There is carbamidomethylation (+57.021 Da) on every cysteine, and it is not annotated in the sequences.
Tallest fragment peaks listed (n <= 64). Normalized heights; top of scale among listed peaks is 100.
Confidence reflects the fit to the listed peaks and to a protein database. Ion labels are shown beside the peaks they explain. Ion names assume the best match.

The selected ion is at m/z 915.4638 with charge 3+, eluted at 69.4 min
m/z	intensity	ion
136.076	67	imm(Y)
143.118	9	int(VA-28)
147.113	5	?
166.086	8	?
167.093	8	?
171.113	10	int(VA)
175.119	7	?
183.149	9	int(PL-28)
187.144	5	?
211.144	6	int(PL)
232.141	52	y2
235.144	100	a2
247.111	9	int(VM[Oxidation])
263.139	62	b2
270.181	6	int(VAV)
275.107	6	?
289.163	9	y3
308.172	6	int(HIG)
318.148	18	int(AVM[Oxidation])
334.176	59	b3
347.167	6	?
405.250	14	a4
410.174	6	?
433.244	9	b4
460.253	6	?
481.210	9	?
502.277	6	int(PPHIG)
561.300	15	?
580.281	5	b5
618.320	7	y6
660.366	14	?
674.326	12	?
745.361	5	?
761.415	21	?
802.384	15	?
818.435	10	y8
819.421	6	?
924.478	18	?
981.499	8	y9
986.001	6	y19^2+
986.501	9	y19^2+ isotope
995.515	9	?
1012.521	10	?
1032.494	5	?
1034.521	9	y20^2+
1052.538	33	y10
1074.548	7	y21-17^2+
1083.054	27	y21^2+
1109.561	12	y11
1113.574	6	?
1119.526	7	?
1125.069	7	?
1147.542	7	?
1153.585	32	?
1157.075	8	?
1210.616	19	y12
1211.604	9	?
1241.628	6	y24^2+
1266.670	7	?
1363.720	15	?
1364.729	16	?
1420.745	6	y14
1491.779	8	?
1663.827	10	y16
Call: YVAVM[Oxidation]PPHIGDQPLTGAYTVTLDGRG [99%]
Formula: C122H190N32O38S
Monoisotopic mass: 2743.3640 Da
Bond coverage: 16 of 25
Source protein: Flavin reductase (NADPH) (BLVRB, P30043)
Position in protein: 146-171
Measured neutral mass: 2743.370 Da
Stretches of unproven order: Y1-V2, H8-G10, D11-Q12, P13-L14, T19-V20, T21-D23, R25-G26

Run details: Biological source: Homo sapiens. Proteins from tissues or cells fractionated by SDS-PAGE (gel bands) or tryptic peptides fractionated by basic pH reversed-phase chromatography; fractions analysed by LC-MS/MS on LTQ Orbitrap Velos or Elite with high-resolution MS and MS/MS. Experimental condition: clinical group: histologically normal; time: adult; material: liver; extract: SDS-PAGE gel protein fractionation; method: gel fractionation, LTQ Orbitrap Elite; fraction: 18. Fragmented by HCD.